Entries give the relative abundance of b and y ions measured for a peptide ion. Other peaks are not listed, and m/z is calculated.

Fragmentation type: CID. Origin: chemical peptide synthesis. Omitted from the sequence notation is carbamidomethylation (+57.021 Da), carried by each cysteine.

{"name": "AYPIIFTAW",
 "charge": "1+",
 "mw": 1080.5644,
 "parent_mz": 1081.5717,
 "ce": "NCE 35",
 "mz_values": [332.1605,377.1819,445.2445,524.2504,558.3286,637.3344,705.3970,750.4185,806.4447,847.4713,877.4818,1010.5346],
 "intensity_values": [1,1,3,3,11,7,24,1,31,35,100,1],
 "ann": ["b3","y3","b4","y4","b5","y5","b6","y6","b7","y7","b8","y8"]}

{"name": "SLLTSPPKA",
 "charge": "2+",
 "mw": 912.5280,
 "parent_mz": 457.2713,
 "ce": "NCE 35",
 "mz_values": [201.1234,206.6314,218.1499,250.1474,300.6712,314.2074,315.2027,357.2133,412.2554,415.2551,499.2875,502.2871,599.3399,600.3351,696.3926,713.4192,824.4876,826.5033],
 "intensity_values": [54,1,2,1,1,29,10,20,67,26,49,16,2,86,4,100,1,1],
 "ann": ["b2","y4 2+","y2","y5 2+","y6 2+","b3","y3","y7 2+","y4","b4","y5","b5","b6","y6","b7","y7","b8","y8"]}

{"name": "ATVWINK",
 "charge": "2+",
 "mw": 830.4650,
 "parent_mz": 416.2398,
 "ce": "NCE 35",
 "mz_values": [147.1128,173.0921,261.1557,272.1605,280.6632,330.1974,374.2398,380.7213,458.2398,560.3191,571.3239,659.3875,685.3668,760.4352],
 "intensity_values": [2,27,9,3,1,29,15,6,12,65,9,100,4,3],
 "ann": ["y1","b2","y2","b3","y4 2+","y5 2+","y3","y6 2+","b4","y4","b5","y5","b6","y6"]}

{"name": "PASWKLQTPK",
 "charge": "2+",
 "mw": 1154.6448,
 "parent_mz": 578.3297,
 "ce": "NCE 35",
 "mz_values": [169.0972,244.1656,256.1292,342.1974,345.2133,406.2267,442.2085,450.7687,456.7505,473.2718,494.2847,505.2769,529.8033,570.3035,586.3559,683.3875,714.4509,811.4461,900.5302,912.4938,987.5622,1009.5466,1058.5994],
 "intensity_values": [3,16,6,1,7,1,5,3,5,7,38,5,19,100,17,4,18,10,8,21,15,7,5],
 "ann": ["b2","y2","b3","b6 2+","y3","b7 2+","b4","y7 2+","b8 2+","y4","y8 2+","b9 2+","y9 2+","b5","y5","b6","y6","b7","y7","b8","y8","b9","y9"]}

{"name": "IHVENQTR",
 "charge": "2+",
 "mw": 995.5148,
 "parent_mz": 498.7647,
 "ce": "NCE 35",
 "mz_values": [175.1190,251.1503,276.1666,297.1557,350.2187,361.1850,404.2252,411.7089,442.2227,479.2613,518.2681,593.3042,647.3107,721.3628,746.3792,822.4105,883.4380],
 "intensity_values": [1,41,1,1,17,1,1,1,61,4,8,2,30,2,100,1,1],
 "ann": ["y1","b2","y2","b5 2+","b3","b6 2+","y3","b7 2+","y7 2+","b4","y4","b5","y5","b6","y6","b7","y7"]}

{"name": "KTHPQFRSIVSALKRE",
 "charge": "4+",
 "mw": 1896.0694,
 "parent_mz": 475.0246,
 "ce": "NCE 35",
 "mz_values": [148.0604,155.4254,182.4517,184.1080,198.1116,206.1308,216.6319,230.1499,235.1414,247.1344,268.1642,273.1739,299.1681,304.1616,305.8589,308.6925,328.1788,334.8696,352.2085,365.8734,367.2088,370.1979,398.8962,401.7427,427.9069,432.2565,435.9261,448.2485,451.5860,458.2847,464.2616,478.6123,489.2806,491.7645,501.8008,531.9790,545.3406,548.3065,556.6495,590.3321,592.3202,597.8408,616.3777,641.3568,653.3855,676.8753,703.4097,717.4148,733.4174,739.3886,765.9412,797.4648,802.4781,875.5154,915.5622,1002.5942],
 "intensity_values": [1,1,1,1,1,1,1,2,1,1,1,3,1,2,1,1,1,1,3,1,2,1,1,2,3,10,1,2,2,2,3,1,1,1,1,1,9,3,97,100,2,3,3,3,3,6,4,2,1,1,53,1,1,1,1,1],
 "ann": ["y1","b4 3+","y4 3+","b3 2+","b5 3+","y5 3+","y3 2+","b2","y6 3+","b6 3+","y7 3+","y4 2+","b7 3+","y2","y8 3+","y5 2+","b8 3+","y9 3+","y6 2+","b9 3+","b3","b6 2+","b10 3+","y7 2+","b11 3+","y3","y11 3+","b7 2+","b12 3+","y8 2+","b4","y12 3+","b13 3+","b8 2+","y9 2+","b14 3+","y4","b9 2+","y14 3+","y15 3+","b5","b10 2+","y5","b11 2+","y11 2+","b12 2+","y6","y12 2+","b13 2+","b6","y13 2+","b14 2+","y7","b15 2+","y8","y9"]}

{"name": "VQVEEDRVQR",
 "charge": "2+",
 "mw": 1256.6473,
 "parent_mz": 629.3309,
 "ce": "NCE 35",
 "mz_values": [228.1343,303.1775,327.2027,337.1906,401.7119,402.2459,456.2453,466.2332,478.2458,542.2751,558.3470,579.7968,585.2878,673.3740,700.3148,802.4166,856.4159,931.4592,955.4843,1030.5276,1083.5430],
 "intensity_values": [27,6,11,10,55,55,8,27,3,13,100,23,38,23,18,10,18,13,7,5,54],
 "ann": ["b2","y2","b3","y5 2+","y6 2+","y3","b4","y7 2+","b8 2+","b9 2+","y4","y9 2+","b5","y5","b6","y6","b7","y7","b8","y8","b9"]}

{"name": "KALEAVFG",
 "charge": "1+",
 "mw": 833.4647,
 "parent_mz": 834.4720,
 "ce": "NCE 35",
 "mz_values": [313.2234,322.1761,393.2133,442.2660,513.3031,522.2559,612.3715,635.3399,706.3770,759.4399],
 "intensity_values": [2,1,1,7,13,1,100,1,1,84],
 "ann": ["b3","y3","y4","b4","b5","y5","b6","y6","y7","b7"]}

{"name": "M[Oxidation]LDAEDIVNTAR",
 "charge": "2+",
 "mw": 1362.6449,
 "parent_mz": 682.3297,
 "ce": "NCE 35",
 "mz_values": [246.1561,261.1267,347.2037,376.1537,394.7167,447.1908,459.2380,461.2467,552.2700,560.3151,576.2334,608.8120,673.3992,691.2603,788.4261,804.3444,903.4128,917.4687,988.5058,1017.4557,1103.5327,1118.5034,1189.5405,1216.6168],
 "intensity_values": [7,28,16,24,1,25,1,83,2,77,32,1,100,11,67,36,44,61,49,10,74,8,6,3],
 "ann": ["y2","b2","y3","b3","y7 2+","b4","y8 2+","y4","y10 2+","y5","b5","y11 2+","y6","b6","y7","b7","b8","y8","y9","b9","y10","b10","b11","y11"]}

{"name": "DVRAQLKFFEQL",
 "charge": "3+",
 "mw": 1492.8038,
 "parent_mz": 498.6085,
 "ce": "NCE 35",
 "mz_values": [186.1055,215.1026,260.1605,285.6534,342.1954,371.2037,389.2031,406.2211,406.2429,442.2408,536.2715,553.3113,570.2994,617.8326,640.3615,681.8619,683.3399,683.3835,689.8957,811.4349,811.4785,924.5189,958.5469,1105.6152,1123.6146,1234.6578],
 "intensity_values": [1,1,2,2,2,3,1,3,3,2,1,5,2,30,3,100,20,20,1,1,1,1,1,1,1,1],
 "ann": ["b3 2+","b2","y2","b5 2+","b6 2+","b3","y3","y6 2+","b7 2+","b4","y4","b9 2+","b5","b10 2+","y10 2+","b11 2+","y5","b6","y11 2+","y6","b7","y7","b8","b9","y9","b10"]}

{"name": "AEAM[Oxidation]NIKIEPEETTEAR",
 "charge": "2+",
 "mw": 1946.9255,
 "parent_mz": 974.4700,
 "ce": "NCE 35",
 "mz_values": [375.1987,419.1595,444.2364,476.2463,531.2409,533.2025,557.2841,577.2940,621.8054,646.2865,651.8304,686.3267,706.3366,708.3724,736.8505,765.3939,774.3815,787.3743,835.3792,838.9116,851.8956,874.4302,887.4142,887.4655,932.4319,1016.5081,1061.4746,1113.5609,1174.5586,1242.6035,1302.6536,1371.6461,1415.7377,1472.6937,1529.7805,1573.7415,1676.8159,1702.7841,1773.8212],
 "intensity_values": [3,2,1,2,1,3,3,11,1,18,2,1,12,2,1,5,4,1,2,7,2,62,29,29,100,23,87,1,75,3,79,5,9,1,4,1,1,5,2],
 "ann": ["y3","b4","b8 2+","y4","y9 2+","b5","b10 2+","y5","b11 2+","b6","y11 2+","b12 2+","y6","y12 2+","b13 2+","y13 2+","b7","b14 2+","y7","y14 2+","b15 2+","y15 2+","b16 2+","b8","y8","b9","y9","b10","y10","b11","y11","b12","y12","b13","y13","b14","y14","b15","b16"]}

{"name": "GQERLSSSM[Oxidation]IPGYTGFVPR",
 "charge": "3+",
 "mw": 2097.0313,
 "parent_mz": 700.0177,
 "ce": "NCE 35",
 "mz_values": [236.1192,272.1717,288.1686,315.1299,336.1772,371.2401,420.2242,423.2092,471.2310,497.2613,518.3085,553.2690,553.8033,575.3300,584.3151,601.7953,627.3210,630.3061,670.8370,676.3777,711.8377,714.3530,757.8690,758.3792,762.3616,790.8723,814.4111,839.4410,845.4112,864.4065,892.4616,896.4625,913.9407,956.9829,992.4466,993.5153,1021.0122,1105.5306,1106.5994,1202.5834,1253.6348,1259.6049,1340.6667,1422.6682,1627.8148],
 "intensity_values": [1,7,1,1,1,5,1,1,2,100,5,79,79,18,4,11,8,7,6,25,17,2,1,5,21,6,3,7,4,15,2,9,30,3,12,93,1,52,31,1,2,1,1,1,1],
 "ann": ["b4 2+","y2","y5 2+","b3","b6 2+","y3","y7 2+","b8 2+","b4","y9 2+","y4","b10 2+","y10 2+","y5","b5","b11 2+","y11 2+","b12 2+","y12 2+","y6","b13 2+","y13 2+","y14 2+","b7","b14 2+","b15 2+","y15 2+","y7","b8","b16 2+","y16 2+","y8","b17 2+","y17 2+","b9","y9","y18 2+","b10","y10","b11","y11","b12","y12","b13","y15"]}

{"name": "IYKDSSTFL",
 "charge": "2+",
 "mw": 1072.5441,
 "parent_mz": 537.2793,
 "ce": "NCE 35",
 "mz_values": [277.1547,279.1703,380.2180,398.1978,399.2056,405.2496,467.2500,471.7320,480.7373,520.2766,554.2820,607.3086,669.3090,694.3406,795.3883,797.4039,942.4567,960.4673],
 "intensity_values": [28,20,3,1,1,7,5,32,1,9,1,8,6,5,24,100,29,18],
 "ann": ["b2","y2","y3","b7 2+","y7 2+","b3","y4","b8 2+","y8 2+","b4","y5","b5","y6","b6","b7","y7","b8","y8"]}

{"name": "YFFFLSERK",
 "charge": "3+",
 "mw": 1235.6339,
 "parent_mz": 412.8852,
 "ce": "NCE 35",
 "mz_values": [147.1128,152.1106,260.1479,303.2139,311.1390,316.6899,390.2242,432.2565,458.2074,463.7584,519.2885,537.2925,545.7715,605.2758,632.3726,718.3599,779.4410,926.5094,934.4345],
 "intensity_values": [3,1,2,2,13,5,11,1,1,100,4,60,1,2,1,1,1,1,1],
 "ann": ["y1","y2 2+","y4 2+","y2","b2","y5 2+","y6 2+","y3","b3","y7 2+","y4","y8 2+","b8 2+","b4","y5","b5","y6","y7","b7"]}